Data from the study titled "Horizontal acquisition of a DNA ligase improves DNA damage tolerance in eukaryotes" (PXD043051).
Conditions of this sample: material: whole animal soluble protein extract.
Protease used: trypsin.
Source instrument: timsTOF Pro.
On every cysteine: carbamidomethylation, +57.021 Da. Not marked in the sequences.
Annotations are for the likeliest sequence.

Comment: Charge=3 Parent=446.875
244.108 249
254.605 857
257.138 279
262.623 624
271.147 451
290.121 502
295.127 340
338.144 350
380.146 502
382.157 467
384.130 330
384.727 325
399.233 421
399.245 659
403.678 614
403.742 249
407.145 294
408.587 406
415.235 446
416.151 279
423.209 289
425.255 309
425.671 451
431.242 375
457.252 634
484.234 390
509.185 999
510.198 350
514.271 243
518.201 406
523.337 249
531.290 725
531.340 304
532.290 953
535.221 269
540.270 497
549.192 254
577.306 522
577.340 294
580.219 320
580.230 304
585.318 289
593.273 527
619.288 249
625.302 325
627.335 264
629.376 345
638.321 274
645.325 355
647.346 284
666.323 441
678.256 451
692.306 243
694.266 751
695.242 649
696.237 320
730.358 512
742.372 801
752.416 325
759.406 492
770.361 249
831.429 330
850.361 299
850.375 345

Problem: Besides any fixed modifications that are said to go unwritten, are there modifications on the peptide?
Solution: Yes, as follows: cyclisation to pyroglutamate on the N-terminus.

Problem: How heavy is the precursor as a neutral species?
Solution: The value is 1337.603 Da, the product of (m/z − 1.00728) and 3.

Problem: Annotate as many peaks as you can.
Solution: b4 509.185, y6-NH3 742.372, y4 531.290, b6 695.242, b3 380.146, y9-NH3^2 540.270, y6 759.406, y3-H2O 399.233, b5 580.219, y4-H2O^2 257.138, y5-NH3 627.335, y4-NH3 514.271

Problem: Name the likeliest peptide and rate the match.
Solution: (-17.03)-QMHEADLNELR
Probability correct: 0.95